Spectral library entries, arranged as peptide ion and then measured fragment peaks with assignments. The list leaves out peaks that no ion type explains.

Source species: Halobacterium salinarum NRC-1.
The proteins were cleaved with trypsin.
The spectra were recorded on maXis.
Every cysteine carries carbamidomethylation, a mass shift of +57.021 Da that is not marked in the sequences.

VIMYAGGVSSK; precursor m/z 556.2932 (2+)
[185.1620]=13 [a2]
[213.1600]=37 [b2]
[234.1450]=9 [y2]
[321.1780]=14 [y3]
[344.1950]=5 [b3]
[408.1930]=14 [internal IMY]
[534.2800]=19 [y6]
[605.3300]=10 [y7]
[768.3870]=16 [y8]
[899.4240]=100 [y9]
Confidence in the match: 99%